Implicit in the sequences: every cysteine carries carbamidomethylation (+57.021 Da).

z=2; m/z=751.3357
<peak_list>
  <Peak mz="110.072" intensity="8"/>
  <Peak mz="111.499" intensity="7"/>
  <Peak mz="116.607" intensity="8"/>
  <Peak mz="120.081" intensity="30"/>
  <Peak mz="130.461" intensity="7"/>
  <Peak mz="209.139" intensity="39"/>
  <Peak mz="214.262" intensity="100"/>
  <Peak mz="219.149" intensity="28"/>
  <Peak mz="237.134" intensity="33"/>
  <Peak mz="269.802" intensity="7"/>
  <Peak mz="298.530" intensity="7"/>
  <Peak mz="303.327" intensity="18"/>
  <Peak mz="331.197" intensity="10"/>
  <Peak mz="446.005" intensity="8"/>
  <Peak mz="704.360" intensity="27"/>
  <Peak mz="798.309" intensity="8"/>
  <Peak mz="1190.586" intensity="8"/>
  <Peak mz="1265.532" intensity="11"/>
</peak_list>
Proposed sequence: HVMEDADPEFPSK (confidence 90%)
Modified residues: none; Elemental formula: C65H96N16O23S; Calculated mass: 1500.6555 Da; Precursor mass error: +0.9 ppm; Matched intensity: 46%; Backbone bonds with an ion: 3 of 12; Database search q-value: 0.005; Residues whose order the peaks leave open: H1-V2, M3-D7, P8-F10, P11-K13
Annotated peaks:
m/z 110.072: imm H
m/z 120.081: imm F
m/z 209.139: a2
m/z 237.134: b2
m/z 331.197: y3
m/z 704.360: y6
m/z 798.309: b7
m/z 1265.532: y11

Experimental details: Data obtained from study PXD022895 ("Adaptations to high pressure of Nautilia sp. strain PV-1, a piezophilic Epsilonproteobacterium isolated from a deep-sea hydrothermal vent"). Taxon: Nautilia sp. PV-1. Experimental condition: strain: PV-1; material: cells; genome: NZ_CP026530. Proteins were subjected to digestion with trypsin. MS used: Q Exactive HF.